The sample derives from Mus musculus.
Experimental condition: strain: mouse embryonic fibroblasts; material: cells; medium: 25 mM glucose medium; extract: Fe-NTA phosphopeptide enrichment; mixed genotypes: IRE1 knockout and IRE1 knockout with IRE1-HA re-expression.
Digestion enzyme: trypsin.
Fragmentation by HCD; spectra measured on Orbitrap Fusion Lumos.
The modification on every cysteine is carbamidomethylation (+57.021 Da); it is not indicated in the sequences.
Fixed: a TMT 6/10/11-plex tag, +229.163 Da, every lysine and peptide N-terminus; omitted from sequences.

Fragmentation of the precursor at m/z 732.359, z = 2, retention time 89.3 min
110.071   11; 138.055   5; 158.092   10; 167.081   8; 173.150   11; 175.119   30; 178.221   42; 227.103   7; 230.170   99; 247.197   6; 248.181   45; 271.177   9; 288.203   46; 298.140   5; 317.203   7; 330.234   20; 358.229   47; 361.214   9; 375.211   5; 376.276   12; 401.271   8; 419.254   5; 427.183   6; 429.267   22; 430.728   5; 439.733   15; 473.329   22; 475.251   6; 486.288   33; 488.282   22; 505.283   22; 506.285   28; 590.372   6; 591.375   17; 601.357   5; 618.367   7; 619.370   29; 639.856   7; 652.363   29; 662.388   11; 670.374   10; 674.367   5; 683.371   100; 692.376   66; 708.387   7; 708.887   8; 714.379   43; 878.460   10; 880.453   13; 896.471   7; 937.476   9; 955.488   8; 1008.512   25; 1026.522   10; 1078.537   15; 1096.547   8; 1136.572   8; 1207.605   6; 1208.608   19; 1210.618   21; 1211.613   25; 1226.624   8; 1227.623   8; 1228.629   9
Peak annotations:
175.119	y1
288.203	y2
488.282	y4
714.379	y6
358.229	b1
429.267	b2
486.288	b3
158.092	y1-NH3
271.177	y2-NH3
880.453	y8-H3PO4
937.476	y9-H3PO4
1008.512	y10-H3PO4
652.363	b5-H3PO4
878.460	b7-H3PO4
1078.537	b9-H3PO4
330.234	a1
401.271	a2
683.371	parent-H3PO4 2+
227.103	int. PE
298.140	int. PEA
427.183	int. PEAE
230.170	cleaved tag
Best hit: QAGPS(+79.97)PEAELR
Reliability: 0.99
Mods: phosphorylation on S5 | Chemical formula: C56[13C]4H100N16[15N]O23P | Backbone bonds with an ion: 7 of 10 | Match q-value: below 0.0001 | Source protein: Ribosome biogenesis regulatory protein homolog (Rrs1, Q9CYH6) | Location: 52-62 | Measured neutral mass: 1462.703 Da | Residues the ladder does not order: P4-S5, P6-E7, A8-E9